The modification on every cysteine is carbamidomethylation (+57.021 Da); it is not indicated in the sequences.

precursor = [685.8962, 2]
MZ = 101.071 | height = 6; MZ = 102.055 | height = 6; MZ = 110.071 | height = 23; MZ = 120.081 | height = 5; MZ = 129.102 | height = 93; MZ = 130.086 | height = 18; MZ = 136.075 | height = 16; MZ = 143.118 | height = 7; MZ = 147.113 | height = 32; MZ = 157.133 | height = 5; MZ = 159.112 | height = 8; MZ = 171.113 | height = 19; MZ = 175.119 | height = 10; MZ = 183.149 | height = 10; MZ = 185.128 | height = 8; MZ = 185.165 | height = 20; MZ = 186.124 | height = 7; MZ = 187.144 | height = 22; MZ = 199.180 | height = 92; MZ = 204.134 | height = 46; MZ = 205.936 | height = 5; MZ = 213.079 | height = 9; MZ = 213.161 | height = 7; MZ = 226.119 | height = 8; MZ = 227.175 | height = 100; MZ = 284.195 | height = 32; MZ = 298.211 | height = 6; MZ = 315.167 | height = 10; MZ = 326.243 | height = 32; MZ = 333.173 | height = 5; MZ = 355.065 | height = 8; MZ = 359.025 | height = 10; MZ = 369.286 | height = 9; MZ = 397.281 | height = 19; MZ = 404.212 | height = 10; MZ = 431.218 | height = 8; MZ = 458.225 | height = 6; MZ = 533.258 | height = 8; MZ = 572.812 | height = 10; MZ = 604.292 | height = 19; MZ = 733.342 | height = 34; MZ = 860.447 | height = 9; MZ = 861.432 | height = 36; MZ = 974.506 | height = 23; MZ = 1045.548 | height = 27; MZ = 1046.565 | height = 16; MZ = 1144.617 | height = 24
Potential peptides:
- ILVALKEAEAQ[+0.9840]GK, probability 99%
Mods: deamidation on Q11
Elemental formula: C61H107N15O20
Intensity explained: 82%
Bonds covered: 11 of 12
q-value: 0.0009
Neutral mass: 1369.778 Da
Marked peaks:
147.11: y1
204.13: y2
333.17: y3
404.21: y4
533.26: y5
604.29: y6
733.34: y7
861.43: y8
431.22: y8++
974.51: y9
1045.55: y10
1144.62: y11
572.81: y11++
227.18: b2
326.24: b3
397.28: b4
129.10: y1-H2O
130.09: y1-NH3
186.12: y2-H2O
315.17: y3-H2O
199.18: a2
369.29: a4
143.12: internal VA-CO
157.13: internal AL-CO
171.11: internal VA
185.13: internal AL
185.17: internal LV-CO
213.16: internal LV
284.20: internal LVA
458.23: internal KEAE
102.06: immonium E

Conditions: The biological source of the sample is Hyphomicrobium sp. MC8b. Cell pellets lysed in LDS buffer with bead beating; short SDS-PAGE, single gel band in-gel trypsin digestion; nanoLC C18 90-min gradient on Q Exactive HF, Top20 data-dependent HCD, label-free quantification. Experimental condition: strain: MC8b; material: cells; medium: mineral minimal medium; time: exponential phase; genome: PRJEB40967. Proteins were cut into peptides with trypsin. Measurements were performed with Q Exactive HF as the instrument.